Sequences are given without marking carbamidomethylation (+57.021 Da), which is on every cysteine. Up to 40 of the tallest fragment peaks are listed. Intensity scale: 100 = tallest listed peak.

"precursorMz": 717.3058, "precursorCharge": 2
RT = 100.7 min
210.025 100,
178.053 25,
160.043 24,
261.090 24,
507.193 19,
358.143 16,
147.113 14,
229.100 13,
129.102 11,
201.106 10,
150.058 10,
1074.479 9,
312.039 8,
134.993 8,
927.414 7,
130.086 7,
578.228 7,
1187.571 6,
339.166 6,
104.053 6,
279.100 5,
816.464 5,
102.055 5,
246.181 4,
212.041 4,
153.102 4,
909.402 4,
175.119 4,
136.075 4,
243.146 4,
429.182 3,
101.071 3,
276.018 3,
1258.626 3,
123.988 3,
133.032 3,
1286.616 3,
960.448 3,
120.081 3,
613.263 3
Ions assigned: y1 +M 150.058, y2 +E 279.100, y4 +PM 507.193, y5 +A 578.228, b11 927.414, y2-H2O 261.090, b11-H2O 909.402, internal-PME 358.143, internal-APME 429.182, immonium Q 101.071, immonium E 102.055, immonium M 104.053
Putative IDs:
  GGGVAGDQDVAPMEM, 90%
Modified residues: none; Formula: C57H92N16O23S2; Mass error: +0.5 ppm; Bond coverage: 4 of 14; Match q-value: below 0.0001; Order taken from the database: G1-V10, P12-M13

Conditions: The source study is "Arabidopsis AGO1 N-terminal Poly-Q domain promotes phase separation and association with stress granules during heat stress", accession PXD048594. The sample was prepared from Arabidopsis thaliana. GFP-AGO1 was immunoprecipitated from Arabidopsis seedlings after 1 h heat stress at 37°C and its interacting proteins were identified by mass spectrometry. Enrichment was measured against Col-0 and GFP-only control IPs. Sample conditions: material: seedlings, GFP immunoprecipitate. The proteins were cleaved with trypsin. Which instrument? Q Exactive Plus.